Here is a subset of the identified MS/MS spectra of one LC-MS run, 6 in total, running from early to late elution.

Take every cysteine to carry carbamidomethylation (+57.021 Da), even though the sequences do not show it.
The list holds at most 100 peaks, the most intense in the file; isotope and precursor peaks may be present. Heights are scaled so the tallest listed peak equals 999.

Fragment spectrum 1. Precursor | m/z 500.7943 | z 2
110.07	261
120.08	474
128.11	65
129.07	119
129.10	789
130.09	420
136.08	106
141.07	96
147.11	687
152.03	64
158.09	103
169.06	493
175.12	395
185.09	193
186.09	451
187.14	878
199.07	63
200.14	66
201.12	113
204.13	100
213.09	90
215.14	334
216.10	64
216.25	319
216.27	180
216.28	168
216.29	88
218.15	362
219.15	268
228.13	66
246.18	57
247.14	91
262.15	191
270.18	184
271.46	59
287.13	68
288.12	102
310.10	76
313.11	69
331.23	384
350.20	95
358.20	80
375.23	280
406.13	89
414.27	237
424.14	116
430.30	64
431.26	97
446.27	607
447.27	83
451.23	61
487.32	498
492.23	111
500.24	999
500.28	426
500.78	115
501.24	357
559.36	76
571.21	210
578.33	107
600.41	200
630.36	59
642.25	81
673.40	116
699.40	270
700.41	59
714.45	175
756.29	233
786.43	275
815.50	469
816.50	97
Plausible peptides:
* GQTNIGVIAK: 99%
PTMs: none; Matched intensity: 35%; Precursor neutral mass: 999.574 Da
Peak labels:
129.10 → y(1)-H2O
130.09 → y(1)-NH3
147.11 → y(1)
158.09 → a(2)
169.06 → b(2)-NH3
186.09 → b(2)
200.14 → y(2)-H2O
201.12 → y(2)-NH3
218.15 → y(2)
270.18 → internal IGV
287.13 → b(3)
331.23 → y(3)
430.30 → y(4)
487.32 → y(5)
600.41 → y(6)
714.45 → y(7)
815.50 → y(8)
816.50 → y(8) 13C

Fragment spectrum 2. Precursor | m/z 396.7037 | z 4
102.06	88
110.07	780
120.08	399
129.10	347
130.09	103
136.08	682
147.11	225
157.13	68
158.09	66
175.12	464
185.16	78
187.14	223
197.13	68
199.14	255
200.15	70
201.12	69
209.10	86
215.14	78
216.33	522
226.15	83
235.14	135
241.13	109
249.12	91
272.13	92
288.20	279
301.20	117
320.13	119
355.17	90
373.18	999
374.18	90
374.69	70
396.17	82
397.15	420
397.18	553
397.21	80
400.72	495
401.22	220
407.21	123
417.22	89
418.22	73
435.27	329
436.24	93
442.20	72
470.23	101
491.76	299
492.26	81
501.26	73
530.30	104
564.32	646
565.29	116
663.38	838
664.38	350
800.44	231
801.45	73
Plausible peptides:
* TRDPNEAHVEFLR: 99%
PTMs: none; Matched intensity: 58%; Precursor neutral mass: 1582.786 Da
Peak labels:
102.06 → E immonium
110.07 → H immonium
120.08 → F immonium
158.09 → y(1)-NH3
175.12 → y(1)
209.10 → internal AH
241.13 → b(2)-NH3
272.13 → internal RD
288.20 → y(2)
355.17 → b(3)-H2O
373.18 → b(3)
374.18 → b(3) 13C
400.72 → y(6)++
401.22 → y(6)++ 13C
435.27 → y(3)
436.24 → y(7)++
470.23 → b(4)
491.76 → y(8)-H2O++
492.26 → y(8)-H2O++ 13C
564.32 → y(4)
663.38 → y(5)
664.38 → y(5) 13C
800.44 → y(6)
801.45 → y(6) 13C

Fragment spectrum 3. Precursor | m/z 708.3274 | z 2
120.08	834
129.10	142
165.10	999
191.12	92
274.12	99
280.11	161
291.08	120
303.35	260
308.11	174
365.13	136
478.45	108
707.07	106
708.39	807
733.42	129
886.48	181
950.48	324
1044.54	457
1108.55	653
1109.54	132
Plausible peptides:
* FCGTGCGIM(+15.99)VAVK: 90%
PTMs: oxidation on M9; Matched intensity: 54%; Precursor neutral mass: 1414.640 Da
Peak labels:
120.08 → F immonium
129.10 → y(1)-H2O
280.11 → a(2)
308.11 → b(2)
365.13 → b(3)
733.42 → y(7)
886.48 → y(9)-CH4SO
950.48 → y(9)
1044.54 → y(11)-CH4SO
1108.55 → y(11)

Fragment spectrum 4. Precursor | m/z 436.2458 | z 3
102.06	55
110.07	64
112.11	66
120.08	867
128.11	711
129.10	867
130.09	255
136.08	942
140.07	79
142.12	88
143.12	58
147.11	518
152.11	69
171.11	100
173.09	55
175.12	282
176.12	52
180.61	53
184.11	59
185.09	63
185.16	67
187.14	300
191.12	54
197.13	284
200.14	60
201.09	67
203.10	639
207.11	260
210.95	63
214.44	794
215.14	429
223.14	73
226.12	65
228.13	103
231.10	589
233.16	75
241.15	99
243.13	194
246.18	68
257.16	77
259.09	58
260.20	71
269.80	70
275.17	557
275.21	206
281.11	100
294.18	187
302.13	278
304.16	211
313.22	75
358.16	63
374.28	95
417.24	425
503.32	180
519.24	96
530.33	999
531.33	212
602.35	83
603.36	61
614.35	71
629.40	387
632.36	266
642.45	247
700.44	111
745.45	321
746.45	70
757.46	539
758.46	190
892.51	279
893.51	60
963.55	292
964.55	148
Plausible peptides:
* ITEAFLEEVKK: 99%
PTMs: none; Matched intensity: 36%; Precursor neutral mass: 1305.716 Da
Peak labels:
102.06 → E immonium
120.08 → F immonium
129.10 → y(1)-H2O
130.09 → y(1)-NH3
147.11 → y(1)
187.14 → a(2)
197.13 → b(2)-H2O
215.14 → b(2)
275.21 → y(2)
302.13 → internal TEA
358.16 → internal EEV
374.28 → y(3)
503.32 → y(4)
519.24 → internal FLEE
614.35 → y(5)-H2O
632.36 → y(5)
745.45 → y(6)
746.45 → y(6) 13C
892.51 → y(7)
893.51 → y(7) 13C
963.55 → y(8)
964.55 → y(8) 13C

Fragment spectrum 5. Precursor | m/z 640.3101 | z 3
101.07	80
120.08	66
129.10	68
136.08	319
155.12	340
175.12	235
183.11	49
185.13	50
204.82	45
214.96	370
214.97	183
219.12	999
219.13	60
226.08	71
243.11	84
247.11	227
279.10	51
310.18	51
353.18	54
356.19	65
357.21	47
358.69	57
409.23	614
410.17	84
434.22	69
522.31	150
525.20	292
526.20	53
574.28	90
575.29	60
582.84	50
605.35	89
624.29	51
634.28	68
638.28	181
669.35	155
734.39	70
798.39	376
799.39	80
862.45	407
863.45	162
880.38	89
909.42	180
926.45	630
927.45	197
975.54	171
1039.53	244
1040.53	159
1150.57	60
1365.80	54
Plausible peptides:
* M(+15.99)VYDINQIQEM(+15.99)LPHR: 99%
PTMs: oxidation on M1 and oxidation on M11; Matched intensity: 79%; Precursor neutral mass: 1917.908 Da
Peak labels:
101.07 → Q immonium
136.08 → Y immonium
175.12 → y(1)
183.11 → b(2)-CH4SO
219.12 → a(2)
243.11 → internal NQ
247.11 → b(2)
279.10 → internal YD
356.19 → internal INQ
409.23 → y(3)
410.17 → b(3)
522.31 → y(4)
525.20 → b(4)
526.20 → b(4) 13C
574.28 → b(5)-CH4SO
575.29 → y(9)-H2O++
605.35 → y(5)-CH4SO
638.28 → b(5)
669.35 → y(5)
734.39 → y(6)-CH4SO
798.39 → y(6)
799.39 → y(6) 13C
862.45 → y(7)-CH4SO
863.45 → y(7)-CH4SO 13C
880.38 → b(7)
909.42 → y(7)-NH3
926.45 → y(7)
927.45 → y(7) 13C
975.54 → y(8)-CH4SO
1039.53 → y(8)
1040.53 → y(8) 13C
1150.57 → y(9)-NH3

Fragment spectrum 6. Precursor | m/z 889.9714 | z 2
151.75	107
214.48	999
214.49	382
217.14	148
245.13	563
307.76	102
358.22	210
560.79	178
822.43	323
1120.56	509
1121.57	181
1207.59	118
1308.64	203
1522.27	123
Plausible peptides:
* MLILTSPSNPTGAVYSK: 90%
PTMs: none; Matched intensity: 54%; Precursor neutral mass: 1777.928 Da
Peak labels:
217.14 → a(2)
245.13 → b(2)
358.22 → b(3)
560.79 → y(11)++
822.43 → y(8)
1120.56 → y(11)
1207.59 → y(12)
1308.64 → y(13)

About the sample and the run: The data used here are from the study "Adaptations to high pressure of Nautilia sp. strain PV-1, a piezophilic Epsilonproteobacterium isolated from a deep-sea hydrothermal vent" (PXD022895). Sampled organism(s): Nautilia sp. PV-1. Conditions of this sample: strain: PV-1; material: cells; genome: NZ_CP026530. For digestion, trypsin was used. Measurements were performed with Q Exactive HF as the instrument.